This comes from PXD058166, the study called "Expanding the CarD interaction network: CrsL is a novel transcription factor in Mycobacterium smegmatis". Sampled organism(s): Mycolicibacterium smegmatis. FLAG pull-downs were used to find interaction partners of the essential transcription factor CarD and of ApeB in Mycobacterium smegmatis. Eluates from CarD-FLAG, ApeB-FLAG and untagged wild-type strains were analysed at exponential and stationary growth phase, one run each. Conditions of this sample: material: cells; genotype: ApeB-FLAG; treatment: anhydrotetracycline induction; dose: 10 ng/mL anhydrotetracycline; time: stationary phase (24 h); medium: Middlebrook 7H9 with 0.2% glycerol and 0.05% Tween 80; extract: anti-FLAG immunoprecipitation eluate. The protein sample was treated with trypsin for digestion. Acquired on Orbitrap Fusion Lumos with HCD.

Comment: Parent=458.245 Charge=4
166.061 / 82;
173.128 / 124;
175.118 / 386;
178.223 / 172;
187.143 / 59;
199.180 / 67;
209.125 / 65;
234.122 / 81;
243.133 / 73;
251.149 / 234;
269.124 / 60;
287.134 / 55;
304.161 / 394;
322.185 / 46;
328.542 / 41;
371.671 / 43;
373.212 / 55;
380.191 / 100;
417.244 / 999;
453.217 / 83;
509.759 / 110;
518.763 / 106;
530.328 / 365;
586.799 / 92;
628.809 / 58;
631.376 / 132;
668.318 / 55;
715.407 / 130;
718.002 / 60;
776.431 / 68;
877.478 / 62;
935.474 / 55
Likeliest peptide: IHEKC[+57.0215]PGLTYTLLER, 0.99
Theoretical neutral mass: 1828.9506 Da; Matched intensity: 72%; Cleavages seen: 10 of 14; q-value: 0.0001; Protein: Flavin-binding monooxygenase (MSMEI_1992, I7FI54); Protein positions: 30-44; Organism: Mycolicibacterium smegmatis; Precursor neutral mass: 1828.951 Da; Order not shown by the fragments: I1-H2, K4-C5, P6-L8
Identified fragments:
175.118	y1
304.161	y2
417.244	y3
209.125	y3 2+
530.328	y4
631.376	y5
251.149	b2
380.191	b3
668.318	b5
935.474	b8
518.763	b9 2+
287.134	y2-NH3
776.431	y6-H2O
877.478	y7-H2O
509.759	b9-H2O 2+
243.133	LE internal